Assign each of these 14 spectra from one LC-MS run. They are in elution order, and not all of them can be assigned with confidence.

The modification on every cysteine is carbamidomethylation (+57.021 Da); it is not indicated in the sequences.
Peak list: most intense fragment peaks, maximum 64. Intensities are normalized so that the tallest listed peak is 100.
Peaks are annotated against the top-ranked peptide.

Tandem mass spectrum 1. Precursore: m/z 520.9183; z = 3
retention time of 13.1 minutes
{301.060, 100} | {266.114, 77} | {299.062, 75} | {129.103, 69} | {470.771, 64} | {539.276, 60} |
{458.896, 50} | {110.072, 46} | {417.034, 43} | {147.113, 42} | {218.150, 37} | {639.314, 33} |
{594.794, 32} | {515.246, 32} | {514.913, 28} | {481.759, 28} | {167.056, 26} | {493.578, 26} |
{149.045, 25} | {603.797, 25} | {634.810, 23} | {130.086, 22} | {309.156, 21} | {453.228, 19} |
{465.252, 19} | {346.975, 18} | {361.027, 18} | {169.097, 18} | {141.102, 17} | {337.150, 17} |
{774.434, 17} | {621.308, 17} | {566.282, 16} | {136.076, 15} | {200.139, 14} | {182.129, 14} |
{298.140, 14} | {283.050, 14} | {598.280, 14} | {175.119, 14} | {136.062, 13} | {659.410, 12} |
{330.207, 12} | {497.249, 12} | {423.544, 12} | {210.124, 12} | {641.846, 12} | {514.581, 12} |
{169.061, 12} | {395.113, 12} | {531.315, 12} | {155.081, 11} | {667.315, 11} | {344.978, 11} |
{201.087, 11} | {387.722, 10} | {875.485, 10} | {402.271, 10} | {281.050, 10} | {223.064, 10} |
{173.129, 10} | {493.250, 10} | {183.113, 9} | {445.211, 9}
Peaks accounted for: -
Candidate: not identified

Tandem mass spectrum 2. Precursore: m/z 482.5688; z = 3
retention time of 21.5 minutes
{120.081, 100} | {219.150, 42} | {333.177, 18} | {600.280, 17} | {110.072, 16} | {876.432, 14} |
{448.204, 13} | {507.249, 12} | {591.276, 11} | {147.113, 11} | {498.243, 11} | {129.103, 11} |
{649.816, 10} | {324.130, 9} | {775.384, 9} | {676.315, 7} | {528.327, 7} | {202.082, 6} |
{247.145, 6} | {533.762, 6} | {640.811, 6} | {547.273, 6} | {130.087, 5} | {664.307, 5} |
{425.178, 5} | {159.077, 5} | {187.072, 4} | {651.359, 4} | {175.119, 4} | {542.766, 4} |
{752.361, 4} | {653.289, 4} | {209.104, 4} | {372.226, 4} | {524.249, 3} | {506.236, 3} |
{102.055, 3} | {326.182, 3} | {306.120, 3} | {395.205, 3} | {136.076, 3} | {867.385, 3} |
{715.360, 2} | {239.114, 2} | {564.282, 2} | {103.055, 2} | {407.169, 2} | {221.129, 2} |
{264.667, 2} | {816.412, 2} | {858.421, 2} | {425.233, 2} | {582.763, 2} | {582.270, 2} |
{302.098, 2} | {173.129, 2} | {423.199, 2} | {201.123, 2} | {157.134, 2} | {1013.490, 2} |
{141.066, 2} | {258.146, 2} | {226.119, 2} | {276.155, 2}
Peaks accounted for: -
Candidate: no peptide assigned

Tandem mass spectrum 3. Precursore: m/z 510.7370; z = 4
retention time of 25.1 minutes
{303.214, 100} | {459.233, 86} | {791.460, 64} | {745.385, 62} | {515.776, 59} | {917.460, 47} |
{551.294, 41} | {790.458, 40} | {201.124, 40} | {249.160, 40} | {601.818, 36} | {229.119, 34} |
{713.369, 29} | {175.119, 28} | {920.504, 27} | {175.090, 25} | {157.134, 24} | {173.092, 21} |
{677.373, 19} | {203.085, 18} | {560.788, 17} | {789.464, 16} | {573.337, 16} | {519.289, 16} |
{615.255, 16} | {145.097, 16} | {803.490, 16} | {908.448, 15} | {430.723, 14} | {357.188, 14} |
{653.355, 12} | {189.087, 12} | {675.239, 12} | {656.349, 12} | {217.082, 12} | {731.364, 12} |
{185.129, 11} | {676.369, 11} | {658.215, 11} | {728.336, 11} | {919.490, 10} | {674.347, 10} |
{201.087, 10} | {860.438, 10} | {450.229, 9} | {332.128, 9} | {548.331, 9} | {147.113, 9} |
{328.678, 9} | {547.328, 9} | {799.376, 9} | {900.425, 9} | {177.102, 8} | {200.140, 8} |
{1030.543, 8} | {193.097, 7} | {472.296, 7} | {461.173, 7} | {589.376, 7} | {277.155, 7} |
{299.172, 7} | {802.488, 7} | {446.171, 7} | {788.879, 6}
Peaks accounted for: -
Candidate: unknown

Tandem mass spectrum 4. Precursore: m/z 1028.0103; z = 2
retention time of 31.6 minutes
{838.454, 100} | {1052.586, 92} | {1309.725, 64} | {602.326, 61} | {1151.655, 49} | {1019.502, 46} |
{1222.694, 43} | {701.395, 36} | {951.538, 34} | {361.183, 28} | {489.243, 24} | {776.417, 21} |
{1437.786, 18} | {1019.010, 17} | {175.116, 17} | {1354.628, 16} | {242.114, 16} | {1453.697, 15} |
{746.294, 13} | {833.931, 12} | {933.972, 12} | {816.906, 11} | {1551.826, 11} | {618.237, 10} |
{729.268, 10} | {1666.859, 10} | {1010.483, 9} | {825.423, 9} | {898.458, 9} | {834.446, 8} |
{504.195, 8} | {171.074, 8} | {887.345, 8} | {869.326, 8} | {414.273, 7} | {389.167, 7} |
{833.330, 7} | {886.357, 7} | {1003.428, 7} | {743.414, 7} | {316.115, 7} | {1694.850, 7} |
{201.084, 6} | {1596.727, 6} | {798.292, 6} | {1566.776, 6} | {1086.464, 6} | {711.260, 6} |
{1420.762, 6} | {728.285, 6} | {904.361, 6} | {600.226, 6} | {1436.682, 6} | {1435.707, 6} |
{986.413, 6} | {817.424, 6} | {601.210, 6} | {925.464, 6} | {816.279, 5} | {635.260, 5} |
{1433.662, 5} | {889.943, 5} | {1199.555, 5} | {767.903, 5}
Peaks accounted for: -
Candidate: no reliable match

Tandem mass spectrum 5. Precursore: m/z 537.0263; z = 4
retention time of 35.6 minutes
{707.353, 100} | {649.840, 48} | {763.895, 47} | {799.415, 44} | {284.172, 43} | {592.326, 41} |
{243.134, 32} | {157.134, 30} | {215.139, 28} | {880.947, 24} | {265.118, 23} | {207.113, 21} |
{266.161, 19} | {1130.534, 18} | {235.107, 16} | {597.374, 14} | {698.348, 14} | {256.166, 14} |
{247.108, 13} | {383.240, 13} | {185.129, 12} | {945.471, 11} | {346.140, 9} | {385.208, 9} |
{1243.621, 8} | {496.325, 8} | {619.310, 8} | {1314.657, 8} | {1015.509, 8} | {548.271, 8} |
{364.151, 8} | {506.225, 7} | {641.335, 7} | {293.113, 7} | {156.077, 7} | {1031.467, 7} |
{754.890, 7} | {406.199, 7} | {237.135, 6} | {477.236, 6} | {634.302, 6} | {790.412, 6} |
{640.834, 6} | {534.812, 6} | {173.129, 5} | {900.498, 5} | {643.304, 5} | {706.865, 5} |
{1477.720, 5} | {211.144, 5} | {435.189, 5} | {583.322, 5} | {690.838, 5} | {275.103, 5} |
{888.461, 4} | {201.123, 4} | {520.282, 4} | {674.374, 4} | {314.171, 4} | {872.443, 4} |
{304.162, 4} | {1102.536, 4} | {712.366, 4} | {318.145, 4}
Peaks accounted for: -
Candidate: no reliable match

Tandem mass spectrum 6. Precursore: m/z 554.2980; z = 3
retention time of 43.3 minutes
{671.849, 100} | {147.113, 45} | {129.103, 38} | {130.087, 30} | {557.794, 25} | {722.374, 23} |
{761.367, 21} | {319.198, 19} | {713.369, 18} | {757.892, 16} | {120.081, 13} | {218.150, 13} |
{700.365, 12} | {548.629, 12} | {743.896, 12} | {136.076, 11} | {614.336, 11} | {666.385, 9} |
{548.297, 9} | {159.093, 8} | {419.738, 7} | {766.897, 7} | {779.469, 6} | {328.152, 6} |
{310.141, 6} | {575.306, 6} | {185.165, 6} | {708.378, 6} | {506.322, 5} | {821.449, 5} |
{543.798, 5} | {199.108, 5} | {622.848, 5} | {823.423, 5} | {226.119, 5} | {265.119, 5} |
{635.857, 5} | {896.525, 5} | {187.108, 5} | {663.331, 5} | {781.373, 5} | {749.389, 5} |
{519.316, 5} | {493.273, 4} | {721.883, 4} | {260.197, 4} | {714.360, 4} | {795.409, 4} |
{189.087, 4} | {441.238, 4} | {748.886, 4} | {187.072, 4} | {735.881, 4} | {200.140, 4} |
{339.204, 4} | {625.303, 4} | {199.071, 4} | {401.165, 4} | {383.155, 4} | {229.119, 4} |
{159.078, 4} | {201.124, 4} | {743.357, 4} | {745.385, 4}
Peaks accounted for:
120.081	immonium F
129.103	y1-H2O
130.087	y1-NH3
147.113	y1
159.093	immonium W
200.140	y2-H2O
201.124	y2-NH3
218.150	y2
229.119	internal LD
319.198	y3
419.738	b6++
493.273	b7++
506.322	b4-NH3
548.297	precursor-H2O+++
548.629	precursor-NH3+++
557.794	b8++
614.336	b9++
663.331	b10-NH3++
671.849	b10++
713.369	b11-H2O++
722.374	b11++
743.896	y12-H2O++
748.886	b12-H2O++
749.389	b12-H2O++ 13C
757.892	b12++
821.449	b6-NH3
823.423	y7
Candidate: RRPLWEFELDTAK
Confidence in the match: highly likely

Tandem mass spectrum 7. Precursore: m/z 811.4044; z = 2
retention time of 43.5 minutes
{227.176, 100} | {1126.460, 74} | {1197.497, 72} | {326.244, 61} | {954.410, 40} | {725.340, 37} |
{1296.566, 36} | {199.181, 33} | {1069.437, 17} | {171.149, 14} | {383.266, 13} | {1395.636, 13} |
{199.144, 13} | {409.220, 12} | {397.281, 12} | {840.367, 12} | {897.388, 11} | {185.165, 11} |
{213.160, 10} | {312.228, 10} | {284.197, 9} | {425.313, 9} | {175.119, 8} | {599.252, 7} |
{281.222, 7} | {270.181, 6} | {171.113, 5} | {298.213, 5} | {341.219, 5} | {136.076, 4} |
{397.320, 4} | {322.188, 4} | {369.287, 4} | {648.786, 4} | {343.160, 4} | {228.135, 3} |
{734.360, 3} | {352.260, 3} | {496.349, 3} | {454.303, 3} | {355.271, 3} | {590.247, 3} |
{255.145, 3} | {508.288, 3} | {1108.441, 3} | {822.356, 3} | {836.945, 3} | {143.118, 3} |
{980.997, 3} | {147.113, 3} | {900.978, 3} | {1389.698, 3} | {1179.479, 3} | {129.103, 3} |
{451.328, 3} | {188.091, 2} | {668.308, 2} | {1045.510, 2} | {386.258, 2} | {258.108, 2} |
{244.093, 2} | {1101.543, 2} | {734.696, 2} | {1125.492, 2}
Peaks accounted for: -
Candidate: no confident match

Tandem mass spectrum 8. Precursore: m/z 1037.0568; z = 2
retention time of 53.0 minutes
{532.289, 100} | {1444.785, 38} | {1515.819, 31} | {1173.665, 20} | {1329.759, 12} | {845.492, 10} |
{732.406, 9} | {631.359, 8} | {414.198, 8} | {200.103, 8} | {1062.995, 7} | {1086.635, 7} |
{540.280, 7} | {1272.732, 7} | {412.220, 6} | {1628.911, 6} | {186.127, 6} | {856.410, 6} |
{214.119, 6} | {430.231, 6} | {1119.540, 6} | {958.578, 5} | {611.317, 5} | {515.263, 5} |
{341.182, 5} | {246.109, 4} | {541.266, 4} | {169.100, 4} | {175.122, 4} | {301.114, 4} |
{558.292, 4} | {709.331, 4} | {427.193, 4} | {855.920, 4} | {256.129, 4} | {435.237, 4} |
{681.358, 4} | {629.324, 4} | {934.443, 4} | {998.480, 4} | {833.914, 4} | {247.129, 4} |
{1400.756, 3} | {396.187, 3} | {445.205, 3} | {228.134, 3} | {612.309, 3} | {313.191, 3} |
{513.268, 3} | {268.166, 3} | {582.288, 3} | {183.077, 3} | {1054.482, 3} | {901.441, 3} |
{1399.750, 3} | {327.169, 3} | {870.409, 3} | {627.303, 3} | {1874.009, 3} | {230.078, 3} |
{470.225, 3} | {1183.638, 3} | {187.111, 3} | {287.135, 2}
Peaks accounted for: -
Candidate: not identified

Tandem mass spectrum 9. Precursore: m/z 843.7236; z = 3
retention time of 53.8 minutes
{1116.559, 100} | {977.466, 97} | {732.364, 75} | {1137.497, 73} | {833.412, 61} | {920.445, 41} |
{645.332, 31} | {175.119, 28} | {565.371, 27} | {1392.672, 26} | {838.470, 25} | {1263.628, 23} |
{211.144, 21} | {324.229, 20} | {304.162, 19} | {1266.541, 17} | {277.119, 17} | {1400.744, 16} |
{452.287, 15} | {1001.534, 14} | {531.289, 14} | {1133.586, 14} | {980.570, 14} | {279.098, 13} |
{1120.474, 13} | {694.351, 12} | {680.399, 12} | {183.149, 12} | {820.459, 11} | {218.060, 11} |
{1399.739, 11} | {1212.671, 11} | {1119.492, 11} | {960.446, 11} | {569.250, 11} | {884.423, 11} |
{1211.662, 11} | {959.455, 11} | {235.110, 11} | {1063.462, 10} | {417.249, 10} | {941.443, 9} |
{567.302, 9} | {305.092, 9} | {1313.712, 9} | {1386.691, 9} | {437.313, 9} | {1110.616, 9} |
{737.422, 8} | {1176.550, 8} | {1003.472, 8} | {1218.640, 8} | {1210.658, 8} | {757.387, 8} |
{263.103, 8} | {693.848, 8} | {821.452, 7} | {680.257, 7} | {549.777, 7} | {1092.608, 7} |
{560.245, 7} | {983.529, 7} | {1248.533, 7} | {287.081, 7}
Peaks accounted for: -
Candidate: not identified

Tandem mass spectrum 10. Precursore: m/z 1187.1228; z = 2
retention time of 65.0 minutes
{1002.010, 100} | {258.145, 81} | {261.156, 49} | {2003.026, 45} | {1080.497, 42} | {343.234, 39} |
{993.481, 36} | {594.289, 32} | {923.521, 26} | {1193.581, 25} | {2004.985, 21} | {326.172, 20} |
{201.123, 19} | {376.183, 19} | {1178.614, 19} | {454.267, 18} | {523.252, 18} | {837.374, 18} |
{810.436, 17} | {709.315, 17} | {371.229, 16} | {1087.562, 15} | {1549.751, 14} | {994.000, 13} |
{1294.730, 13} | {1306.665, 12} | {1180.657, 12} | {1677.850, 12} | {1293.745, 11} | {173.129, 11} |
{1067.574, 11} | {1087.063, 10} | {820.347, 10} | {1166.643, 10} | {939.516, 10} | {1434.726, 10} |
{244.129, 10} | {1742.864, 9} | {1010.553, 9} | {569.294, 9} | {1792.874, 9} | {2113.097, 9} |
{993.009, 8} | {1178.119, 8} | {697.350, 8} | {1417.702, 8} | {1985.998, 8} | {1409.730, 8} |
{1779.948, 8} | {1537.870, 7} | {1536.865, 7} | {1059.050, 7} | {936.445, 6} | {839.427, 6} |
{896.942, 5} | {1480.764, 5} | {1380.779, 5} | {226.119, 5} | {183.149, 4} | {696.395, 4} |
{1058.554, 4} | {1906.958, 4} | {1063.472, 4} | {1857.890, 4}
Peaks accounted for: -
Candidate: no peptide assigned

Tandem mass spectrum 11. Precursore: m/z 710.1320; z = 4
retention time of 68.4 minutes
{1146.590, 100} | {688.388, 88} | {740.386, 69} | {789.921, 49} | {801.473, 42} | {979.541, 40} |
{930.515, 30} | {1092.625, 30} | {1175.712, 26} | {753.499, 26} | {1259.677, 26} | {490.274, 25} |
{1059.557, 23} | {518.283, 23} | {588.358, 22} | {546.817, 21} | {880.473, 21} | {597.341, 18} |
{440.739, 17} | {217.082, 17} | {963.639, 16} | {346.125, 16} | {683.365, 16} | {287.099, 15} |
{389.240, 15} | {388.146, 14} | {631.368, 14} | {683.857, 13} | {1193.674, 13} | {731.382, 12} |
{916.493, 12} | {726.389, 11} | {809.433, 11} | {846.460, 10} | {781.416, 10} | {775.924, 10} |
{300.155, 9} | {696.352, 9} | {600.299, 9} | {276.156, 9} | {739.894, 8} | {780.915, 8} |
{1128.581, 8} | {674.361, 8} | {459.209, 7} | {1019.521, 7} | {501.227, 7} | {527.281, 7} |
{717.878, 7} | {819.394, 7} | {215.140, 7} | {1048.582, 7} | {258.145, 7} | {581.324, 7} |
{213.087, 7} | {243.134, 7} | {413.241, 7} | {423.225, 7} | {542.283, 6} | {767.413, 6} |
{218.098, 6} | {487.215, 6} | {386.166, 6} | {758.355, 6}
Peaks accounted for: -
Candidate: no peptide assigned

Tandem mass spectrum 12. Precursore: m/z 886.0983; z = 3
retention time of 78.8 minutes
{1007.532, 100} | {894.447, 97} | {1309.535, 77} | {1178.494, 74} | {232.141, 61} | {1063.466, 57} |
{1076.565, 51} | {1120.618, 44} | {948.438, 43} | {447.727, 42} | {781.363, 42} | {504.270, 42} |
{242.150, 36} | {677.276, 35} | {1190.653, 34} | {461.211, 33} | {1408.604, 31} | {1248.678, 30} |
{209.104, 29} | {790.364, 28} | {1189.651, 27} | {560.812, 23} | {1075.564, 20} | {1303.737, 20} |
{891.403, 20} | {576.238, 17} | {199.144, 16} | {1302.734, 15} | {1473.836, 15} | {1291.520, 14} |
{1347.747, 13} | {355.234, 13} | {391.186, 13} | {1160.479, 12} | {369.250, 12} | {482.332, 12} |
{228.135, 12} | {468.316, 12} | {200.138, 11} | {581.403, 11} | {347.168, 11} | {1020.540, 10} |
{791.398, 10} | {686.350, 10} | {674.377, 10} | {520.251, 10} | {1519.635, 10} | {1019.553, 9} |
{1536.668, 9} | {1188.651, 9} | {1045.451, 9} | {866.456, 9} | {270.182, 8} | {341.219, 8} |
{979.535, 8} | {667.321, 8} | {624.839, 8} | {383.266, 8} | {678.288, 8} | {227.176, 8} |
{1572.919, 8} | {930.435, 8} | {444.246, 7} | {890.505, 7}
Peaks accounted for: -
Candidate: unassigned
A peptide near this m/z would explain some peaks: VVVGLLLGEVISSNELK (2+), giving b2 199.144, b4 355.234, b5 468.316, b6 581.403, y10 1075.564, y11 1188.651

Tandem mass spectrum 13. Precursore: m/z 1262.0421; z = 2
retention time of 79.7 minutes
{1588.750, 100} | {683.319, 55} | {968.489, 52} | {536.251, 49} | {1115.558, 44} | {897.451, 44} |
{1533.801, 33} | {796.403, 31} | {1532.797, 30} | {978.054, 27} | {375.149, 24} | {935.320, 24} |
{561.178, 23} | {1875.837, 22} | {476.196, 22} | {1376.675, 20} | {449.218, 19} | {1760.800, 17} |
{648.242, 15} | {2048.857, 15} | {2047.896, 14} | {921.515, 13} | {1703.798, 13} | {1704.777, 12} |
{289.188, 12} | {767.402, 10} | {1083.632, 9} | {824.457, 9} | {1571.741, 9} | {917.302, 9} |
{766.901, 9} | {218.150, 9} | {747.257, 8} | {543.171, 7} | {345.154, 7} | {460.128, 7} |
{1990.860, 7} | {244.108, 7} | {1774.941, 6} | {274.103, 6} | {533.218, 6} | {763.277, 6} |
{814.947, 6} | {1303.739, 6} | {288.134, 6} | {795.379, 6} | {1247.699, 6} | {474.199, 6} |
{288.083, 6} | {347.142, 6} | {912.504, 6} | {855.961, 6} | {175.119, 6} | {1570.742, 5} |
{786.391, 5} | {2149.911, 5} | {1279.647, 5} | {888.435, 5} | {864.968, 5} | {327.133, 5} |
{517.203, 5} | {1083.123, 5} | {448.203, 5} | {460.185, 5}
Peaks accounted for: -
Candidate: unidentified

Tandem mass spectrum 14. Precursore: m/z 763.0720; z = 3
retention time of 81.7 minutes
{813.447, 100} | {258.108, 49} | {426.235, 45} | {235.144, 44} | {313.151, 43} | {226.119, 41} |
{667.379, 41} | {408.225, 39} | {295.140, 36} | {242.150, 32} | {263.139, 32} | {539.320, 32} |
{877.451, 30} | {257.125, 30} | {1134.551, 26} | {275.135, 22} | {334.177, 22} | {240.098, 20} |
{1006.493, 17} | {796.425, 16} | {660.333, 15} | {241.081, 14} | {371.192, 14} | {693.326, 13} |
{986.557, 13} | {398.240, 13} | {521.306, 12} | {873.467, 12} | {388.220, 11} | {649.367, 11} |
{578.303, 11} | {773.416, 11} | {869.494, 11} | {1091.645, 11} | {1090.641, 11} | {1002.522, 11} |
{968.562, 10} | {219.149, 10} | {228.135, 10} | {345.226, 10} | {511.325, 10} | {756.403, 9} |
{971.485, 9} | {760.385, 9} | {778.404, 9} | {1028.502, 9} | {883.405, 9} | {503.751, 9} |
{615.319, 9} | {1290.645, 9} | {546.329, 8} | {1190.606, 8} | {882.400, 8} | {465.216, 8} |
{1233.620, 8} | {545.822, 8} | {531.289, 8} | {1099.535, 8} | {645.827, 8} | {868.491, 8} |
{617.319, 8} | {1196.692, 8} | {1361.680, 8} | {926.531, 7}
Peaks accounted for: -
Candidate: no reliable match

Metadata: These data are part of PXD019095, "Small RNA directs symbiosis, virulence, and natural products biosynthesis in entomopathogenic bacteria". Taxon: Photorhabdus laumondii. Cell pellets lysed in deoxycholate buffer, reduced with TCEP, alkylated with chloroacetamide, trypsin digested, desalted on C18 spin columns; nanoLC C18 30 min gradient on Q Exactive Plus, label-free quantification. The proteins had been digested by trypsin.